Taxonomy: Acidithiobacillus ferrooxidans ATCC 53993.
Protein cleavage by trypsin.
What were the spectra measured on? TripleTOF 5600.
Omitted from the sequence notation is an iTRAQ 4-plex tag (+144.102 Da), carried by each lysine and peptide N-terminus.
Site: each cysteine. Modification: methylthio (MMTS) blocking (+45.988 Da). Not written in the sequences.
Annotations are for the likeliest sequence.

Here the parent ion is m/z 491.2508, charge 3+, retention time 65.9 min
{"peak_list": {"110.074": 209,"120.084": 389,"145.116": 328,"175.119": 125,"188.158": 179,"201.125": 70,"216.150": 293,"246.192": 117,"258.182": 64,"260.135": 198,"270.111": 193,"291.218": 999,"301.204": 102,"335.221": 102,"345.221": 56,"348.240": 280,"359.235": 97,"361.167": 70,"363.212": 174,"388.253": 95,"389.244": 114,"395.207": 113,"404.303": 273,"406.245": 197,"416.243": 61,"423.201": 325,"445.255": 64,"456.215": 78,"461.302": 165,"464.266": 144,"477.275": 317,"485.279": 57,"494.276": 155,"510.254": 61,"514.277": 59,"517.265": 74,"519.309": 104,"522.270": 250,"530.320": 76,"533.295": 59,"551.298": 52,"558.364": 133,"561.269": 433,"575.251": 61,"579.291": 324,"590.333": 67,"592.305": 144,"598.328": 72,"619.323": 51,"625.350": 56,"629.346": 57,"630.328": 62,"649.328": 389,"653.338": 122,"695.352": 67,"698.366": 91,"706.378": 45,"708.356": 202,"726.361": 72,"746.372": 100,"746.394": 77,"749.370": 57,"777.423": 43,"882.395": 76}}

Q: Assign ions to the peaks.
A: 291.218 is y1, 406.245 is y2, 477.275 is y3, 592.305 is y4, 649.328 is y5, 746.372 is y6, 216.150 is b1, 363.212 is b2, 579.291 is b4, 726.361 is b5, 561.269 is b4-H2O, 708.356 is b5-H2O, 335.221 is a2, 464.266 is a3, 551.298 is a4, 698.366 is a5, 270.111 is int. PGD

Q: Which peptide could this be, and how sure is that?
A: AFESFPGDADK - 99%

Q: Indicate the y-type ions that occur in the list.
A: y1, y2, y3, y4, y5 and y6.

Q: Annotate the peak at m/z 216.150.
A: The peak at m/z 216.150 comes from b1, that is, the first residue (A), charge 1+.

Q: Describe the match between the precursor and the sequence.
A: Calculated m/z: 491.2484; error: +4.8 ppm.

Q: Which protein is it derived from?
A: Ribulose bisphosphate carboxylase (DN052_15030, A0A2W1KBX3), residues 436 to 446.